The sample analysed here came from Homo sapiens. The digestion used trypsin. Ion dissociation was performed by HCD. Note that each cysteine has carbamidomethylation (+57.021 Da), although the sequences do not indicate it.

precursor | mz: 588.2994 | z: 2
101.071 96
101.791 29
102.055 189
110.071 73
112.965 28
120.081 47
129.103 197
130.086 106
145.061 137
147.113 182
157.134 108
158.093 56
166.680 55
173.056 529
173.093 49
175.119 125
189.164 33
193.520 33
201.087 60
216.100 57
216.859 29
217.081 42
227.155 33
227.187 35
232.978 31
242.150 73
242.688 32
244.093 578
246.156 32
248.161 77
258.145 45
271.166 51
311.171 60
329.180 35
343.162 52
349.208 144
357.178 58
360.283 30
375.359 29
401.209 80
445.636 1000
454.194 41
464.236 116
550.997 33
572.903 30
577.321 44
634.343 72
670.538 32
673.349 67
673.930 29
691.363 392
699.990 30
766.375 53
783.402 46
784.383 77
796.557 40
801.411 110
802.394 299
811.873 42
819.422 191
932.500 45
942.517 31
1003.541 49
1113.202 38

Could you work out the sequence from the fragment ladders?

The neutral mass of the precursor (m/z 588.2994, 2+) is 1174.584 Da.

y fragments, read from the C-terminus, starting with one water and one proton (19.018):
y1 147.113: +128.095 = K
y2 248.161: +101.048 = T
y3 349.208: +101.047 = T
y4 464.236: +115.028 = D
y5 577.321: +113.085 = L/I
y6 634.343: +57.022 = G
y7 691.363: +57.020 = G
y8 819.422: +128.059 = Q
y9 932.500: +113.078 = L/I
y10 1003.541: +71.041 = A
Gap between the last y ion and the whole peptide (MH+): 172.05 = tentatively D + G, order unknown

Series: b; read from: N-terminus; start: a proton (1.007):
b? 173.056: +172.049 = tentatively D + G, order unknown
b? 244.093: +71.037 = A
b? 357.178: +113.085 = L/I

What the steps support is <172.049>ALQGGLDTTK; they leave the rest open. L = Leu or Ile.

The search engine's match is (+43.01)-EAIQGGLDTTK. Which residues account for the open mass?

172.049 = (+43.01)-E (calculated 172.048)
The peptide's calculated mass is 1174.583 Da.

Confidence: 99%
Identified fragments:
- 101.071: imm(Q)
- 102.055: imm(E)
- 129.103: y1-H2O
- 130.086: y1-NH3
- 145.061: a1
- 147.113: y1
- 173.056: b1
- 216.100: a2
- 217.081: internal DT
- 242.150: internal IQ
- 244.093: b2
- 248.161: y2
- 329.180: a3
- 343.162: internal GGLD
- 349.208: y3
- 357.178: b3
- 401.209: y8-H2O^2+
- 464.236: y4
- 577.321: y5
- 634.343: y6
- 673.349: y7-H2O
- 691.363: y7
- 801.411: y8-H2O
- 802.394: y8-NH3
- 819.422: y8
- 932.500: y9
- 1003.541: y10